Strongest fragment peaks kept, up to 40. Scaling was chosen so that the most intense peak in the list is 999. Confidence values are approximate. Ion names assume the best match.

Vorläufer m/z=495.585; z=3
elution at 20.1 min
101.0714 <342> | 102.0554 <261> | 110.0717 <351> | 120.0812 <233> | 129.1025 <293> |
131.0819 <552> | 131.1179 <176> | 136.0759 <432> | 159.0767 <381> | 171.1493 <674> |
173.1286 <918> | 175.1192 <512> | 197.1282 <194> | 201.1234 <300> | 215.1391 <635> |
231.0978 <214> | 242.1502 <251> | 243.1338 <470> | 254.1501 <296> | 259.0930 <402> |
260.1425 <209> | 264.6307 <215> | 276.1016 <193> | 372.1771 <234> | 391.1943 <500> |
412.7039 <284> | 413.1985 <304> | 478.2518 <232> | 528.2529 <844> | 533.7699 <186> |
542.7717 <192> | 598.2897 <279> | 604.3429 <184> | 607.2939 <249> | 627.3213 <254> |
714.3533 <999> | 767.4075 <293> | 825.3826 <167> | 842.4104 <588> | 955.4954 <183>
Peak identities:
175.1192	y1+
391.1943	y3+
528.2529	y4+
264.6307	y4++
627.3213	y5+
714.3533	y6+
842.4104	y7+
955.4954	y8+
478.2518	y8++
542.7717	y9++
607.2939	y10++
159.0767	b2+
825.3826	y7-NH3+
412.7039	y7-H2O++
413.1985	y7-NH3++
533.7699	y9-H2O++
598.2897	y10-H2O++
254.1501	b3-H2O+
131.0819	a2+
173.1286	int. SL-CO
201.1234	int. SL
215.1391	int. LE-CO
231.0978	int. EE-CO
242.1502	int. LQ
243.1338	int. LE
259.0930	int. EE
372.1771	int. LEE
101.0714	immonium Q
102.0554	immonium E
110.0717	immonium H
Best hit: ASLEELQSVHSER [99%]
Mods: none | Calculated mass: 1483.7267 Da | Share of listed intensity explained: 80% | Backbone bonds with an ion: 10 of 12 | Observed mass: 1483.733 Da | Order taken from the database: A1-S2, S11-E12

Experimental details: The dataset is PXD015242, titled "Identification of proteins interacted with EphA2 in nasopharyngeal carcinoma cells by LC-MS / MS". The sample comes from Homo sapiens. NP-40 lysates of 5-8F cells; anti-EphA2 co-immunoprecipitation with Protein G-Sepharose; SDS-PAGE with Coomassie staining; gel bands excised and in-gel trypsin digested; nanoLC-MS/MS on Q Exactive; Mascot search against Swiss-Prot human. Experimental condition: strain: 5-8F nasopharyngeal carcinoma cell line; material: cell lysate; health: nasopharyngeal carcinoma; extract: anti-EphA2 co-immunoprecipitate, SDS-PAGE in-gel tryptic digest. Peptides were generated by digestion with trypsin. Fragment spectra were generated by HCD and measured on Q Exactive.